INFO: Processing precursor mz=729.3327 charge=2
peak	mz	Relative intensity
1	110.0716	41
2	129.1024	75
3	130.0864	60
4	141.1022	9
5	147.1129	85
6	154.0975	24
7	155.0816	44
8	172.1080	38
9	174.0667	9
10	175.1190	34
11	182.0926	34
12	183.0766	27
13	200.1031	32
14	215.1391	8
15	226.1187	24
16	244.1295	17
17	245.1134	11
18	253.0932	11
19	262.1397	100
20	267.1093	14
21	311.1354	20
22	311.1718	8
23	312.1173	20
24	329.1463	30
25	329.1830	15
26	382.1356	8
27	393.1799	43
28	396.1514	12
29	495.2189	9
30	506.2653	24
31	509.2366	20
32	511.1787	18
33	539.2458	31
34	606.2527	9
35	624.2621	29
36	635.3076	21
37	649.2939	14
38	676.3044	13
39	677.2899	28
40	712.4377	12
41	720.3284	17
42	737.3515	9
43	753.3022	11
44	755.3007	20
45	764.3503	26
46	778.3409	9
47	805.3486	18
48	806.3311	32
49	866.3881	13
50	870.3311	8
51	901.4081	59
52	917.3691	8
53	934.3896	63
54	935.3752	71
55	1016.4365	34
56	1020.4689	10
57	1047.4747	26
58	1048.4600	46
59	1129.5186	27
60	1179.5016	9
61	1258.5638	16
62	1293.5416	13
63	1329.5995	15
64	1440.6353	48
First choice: QAELDHEELMDK
Estimated probability: 55%
Also possible: QAEIDHEELMDK (prob. 40%)
The I/L forms fit the peaks equally well.
Neutral mass: 1456.651 Da
What each peak is under the best match: immonium H = 110.0716 | y1-H2O = 129.1024 | y1-NH3 = 130.0864 | y1 = 147.1129 | a2 = 172.1080 | b2-H2O = 182.0926 | b2-NH3 = 183.0766 | b2 = 200.1031 | y2-H2O = 244.1295 | y2-NH3 = 245.1134 | int(DH) = 253.0932 | y2 = 262.1397 | int(HE) = 267.1093 | b3-H2O = 311.1354 | b3-NH3 = 312.1173 | b3 = 329.1463 | int(DHE) = 382.1356 | y3 = 393.1799 | int(HEE) = 396.1514 | int(ELDH) = 495.2189 | y4 = 506.2653 | int(HEEL) = 509.2366 | int(DHEE) = 511.1787 | b5-H2O = 539.2458 | y5 = 635.3076 | b6-H2O = 676.3044 | b6-NH3 = 677.2899 | prec-H2O++ = 720.3284 | y6 = 764.3503 | b7-H2O = 805.3486 | b7-NH3 = 806.3311 | y7 = 901.4081 | b8-H2O = 934.3896 | b8-NH3 = 935.3752 | y8 = 1016.4365 | b9-H2O = 1047.4747 | b9-NH3 = 1048.4600 | y9 = 1129.5186 | b10-NH3 = 1179.5016 | y10 = 1258.5638 | b11-H2O = 1293.5416 | y11 = 1329.5995

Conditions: Species in the dataset: Spodoptera frugiperda and Trichoplusia ni. Sample details: strain: Sf21; material: cells; extract: tryptic peptides, high pH reversed-phase prefractionated; method: MaxQuant Andromeda peak list, HCD FTMS. The digesting enzyme was trypsin. Fragment peaks have been charge-reduced to 1+ wherever their charge could be determined.